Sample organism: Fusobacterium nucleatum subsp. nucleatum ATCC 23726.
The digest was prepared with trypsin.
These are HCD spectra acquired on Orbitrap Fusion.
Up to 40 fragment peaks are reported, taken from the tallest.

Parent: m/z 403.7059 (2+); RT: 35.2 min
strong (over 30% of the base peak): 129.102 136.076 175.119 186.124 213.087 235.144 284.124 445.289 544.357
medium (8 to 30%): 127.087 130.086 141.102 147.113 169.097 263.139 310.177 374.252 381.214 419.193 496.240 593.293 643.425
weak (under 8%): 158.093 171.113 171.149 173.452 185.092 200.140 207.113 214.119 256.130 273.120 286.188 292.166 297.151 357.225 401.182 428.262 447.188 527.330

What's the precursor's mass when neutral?
Applying (m/z − 1.00728) × 2 yields 805.397 Da.

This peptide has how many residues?
It has 7 residues.

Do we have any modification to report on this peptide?
No, there is none to report.

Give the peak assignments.
y1 +K at 147.113 | y2 +Y at 310.177 | y3 +A at 381.214 | y4 +D at 496.240 | y5 +P at 593.293 | y5++ at 297.151 | b2 +NV at 214.119 | y1-H2O at 129.102 | y1-NH3 at 130.086 | y2-H2O at 292.166 | a2 at 186.124 | int PDA at 284.124 | int PDAY at 447.188 | imm(Y) at 136.076

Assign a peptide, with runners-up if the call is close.
NVPDAYK
Match probability: 0.99

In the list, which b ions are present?
b2.

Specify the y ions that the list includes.
y1, y2, y3, y4 and y5.

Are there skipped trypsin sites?
Missed cleavages: none.

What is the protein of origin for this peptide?
ABC transporter, solute-binding protein (HMPREF0397_0709, D5RBX4), residues 118 to 124.